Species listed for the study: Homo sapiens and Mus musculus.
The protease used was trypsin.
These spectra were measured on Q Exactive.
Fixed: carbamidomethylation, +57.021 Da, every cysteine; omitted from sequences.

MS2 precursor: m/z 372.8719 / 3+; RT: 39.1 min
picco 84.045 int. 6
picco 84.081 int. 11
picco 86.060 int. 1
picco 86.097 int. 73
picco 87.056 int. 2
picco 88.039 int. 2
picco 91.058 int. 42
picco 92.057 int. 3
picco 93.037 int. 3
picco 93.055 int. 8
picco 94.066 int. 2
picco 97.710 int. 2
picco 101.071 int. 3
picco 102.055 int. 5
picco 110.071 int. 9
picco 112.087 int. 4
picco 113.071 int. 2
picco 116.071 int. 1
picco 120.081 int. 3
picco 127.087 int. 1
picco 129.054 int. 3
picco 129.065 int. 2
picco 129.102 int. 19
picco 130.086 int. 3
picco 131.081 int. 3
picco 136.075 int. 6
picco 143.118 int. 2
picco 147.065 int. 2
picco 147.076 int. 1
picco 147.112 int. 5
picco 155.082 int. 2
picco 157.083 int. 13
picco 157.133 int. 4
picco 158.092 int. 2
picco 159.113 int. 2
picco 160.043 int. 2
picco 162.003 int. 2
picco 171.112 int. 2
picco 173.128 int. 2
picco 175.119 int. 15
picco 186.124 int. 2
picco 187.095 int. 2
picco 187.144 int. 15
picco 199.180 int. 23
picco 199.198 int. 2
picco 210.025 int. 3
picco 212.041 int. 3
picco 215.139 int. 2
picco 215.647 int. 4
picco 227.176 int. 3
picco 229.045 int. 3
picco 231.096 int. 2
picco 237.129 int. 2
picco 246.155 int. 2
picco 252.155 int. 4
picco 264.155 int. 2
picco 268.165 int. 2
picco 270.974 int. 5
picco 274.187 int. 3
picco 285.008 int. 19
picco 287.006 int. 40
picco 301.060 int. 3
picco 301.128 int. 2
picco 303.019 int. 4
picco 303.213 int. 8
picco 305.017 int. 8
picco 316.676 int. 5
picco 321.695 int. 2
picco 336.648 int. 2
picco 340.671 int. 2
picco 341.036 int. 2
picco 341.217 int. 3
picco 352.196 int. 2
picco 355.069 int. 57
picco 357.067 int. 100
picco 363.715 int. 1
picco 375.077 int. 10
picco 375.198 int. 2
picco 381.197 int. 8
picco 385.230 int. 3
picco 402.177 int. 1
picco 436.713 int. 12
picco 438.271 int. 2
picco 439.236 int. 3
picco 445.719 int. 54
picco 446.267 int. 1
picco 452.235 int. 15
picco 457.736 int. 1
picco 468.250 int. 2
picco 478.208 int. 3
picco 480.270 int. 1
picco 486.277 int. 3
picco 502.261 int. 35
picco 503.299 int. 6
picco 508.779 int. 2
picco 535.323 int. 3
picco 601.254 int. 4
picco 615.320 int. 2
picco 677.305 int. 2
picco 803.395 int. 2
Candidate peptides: {"LIEEETARR": "99%"}
Mods: none
Monoisotopic mass: 1115.5935 Da
Precursor mass error: +0.3 ppm
Matched intensity: 33%
Bond coverage: 6 of 8
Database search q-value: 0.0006
Stretches of unproven order: T6-R8
Assignments: immonium L/I = 86.10, y7++ = 445.72, y8++ = 502.26, a2+ = 199.18, y1+ = 175.12, y7-H2O++ = 436.71, y6++ = 381.20, immonium E-H2O = 84.05, y4+ = 503.30, y5++ = 316.68, immonium E = 102.06, immonium R-NH3 = 112.09, y4++ = 252.16, y3-NH3+ = 385.23, y4-NH3+ = 486.28, b2+ = 227.18, y1-NH3+ = 158.09, y5-NH3+ = 615.32